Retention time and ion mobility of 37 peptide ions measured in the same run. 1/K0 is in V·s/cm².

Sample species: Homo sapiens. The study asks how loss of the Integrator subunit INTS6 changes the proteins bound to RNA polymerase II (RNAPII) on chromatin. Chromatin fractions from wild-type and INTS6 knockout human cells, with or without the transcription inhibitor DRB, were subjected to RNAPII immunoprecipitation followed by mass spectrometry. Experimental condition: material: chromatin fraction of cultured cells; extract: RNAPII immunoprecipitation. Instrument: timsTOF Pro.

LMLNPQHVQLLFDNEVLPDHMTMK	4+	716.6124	37.8	0.946
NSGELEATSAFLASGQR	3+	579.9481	27.3	0.850
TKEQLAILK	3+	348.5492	16.2	0.664
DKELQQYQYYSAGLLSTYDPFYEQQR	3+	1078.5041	40.8	1.049
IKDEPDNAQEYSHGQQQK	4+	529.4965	7.9	0.779
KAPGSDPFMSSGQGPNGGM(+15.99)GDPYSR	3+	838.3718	18.1	0.915
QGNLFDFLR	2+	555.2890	39.0	0.845
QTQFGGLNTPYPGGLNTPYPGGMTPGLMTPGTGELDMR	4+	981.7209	41.3	1.128
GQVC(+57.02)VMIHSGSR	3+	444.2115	13.5	0.764
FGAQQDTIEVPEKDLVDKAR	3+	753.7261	22.6	0.906
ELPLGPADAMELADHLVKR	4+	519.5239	38.8	0.798
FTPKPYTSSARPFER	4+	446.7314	15.3	0.795
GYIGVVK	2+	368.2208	15.7	0.736
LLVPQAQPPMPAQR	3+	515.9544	24.8	0.750
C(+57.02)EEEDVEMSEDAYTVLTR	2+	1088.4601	31.7	1.187
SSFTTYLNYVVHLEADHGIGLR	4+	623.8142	41.9	0.876
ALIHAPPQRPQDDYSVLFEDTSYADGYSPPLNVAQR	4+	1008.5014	33.6	0.938
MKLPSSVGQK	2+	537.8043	13.1	0.852
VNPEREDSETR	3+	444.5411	5.3	0.723
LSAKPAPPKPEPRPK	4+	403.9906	7.2	0.770
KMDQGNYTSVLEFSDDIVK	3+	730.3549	32.8	0.981
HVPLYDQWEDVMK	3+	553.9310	31.0	0.825
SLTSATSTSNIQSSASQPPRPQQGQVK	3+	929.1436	15.1	1.025
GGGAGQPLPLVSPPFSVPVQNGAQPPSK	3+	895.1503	36.4	0.970
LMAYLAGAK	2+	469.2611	21.1	0.786
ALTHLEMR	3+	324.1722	13.7	0.714
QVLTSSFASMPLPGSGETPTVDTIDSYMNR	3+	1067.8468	41.2	1.052
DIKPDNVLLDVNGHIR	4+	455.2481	27.2	0.798
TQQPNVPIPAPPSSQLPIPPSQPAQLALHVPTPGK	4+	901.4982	37.3	1.068
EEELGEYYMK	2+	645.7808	21.7	0.914
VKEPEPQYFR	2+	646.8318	15.3	0.926
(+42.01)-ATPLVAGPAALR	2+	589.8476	33.3	0.884
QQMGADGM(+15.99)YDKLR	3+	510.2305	13.1	0.783
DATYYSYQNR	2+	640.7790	14.6	0.889
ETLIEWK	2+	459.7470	25.3	0.769
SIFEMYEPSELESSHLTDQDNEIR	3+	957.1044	33.1	1.001
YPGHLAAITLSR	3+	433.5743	21.7	0.751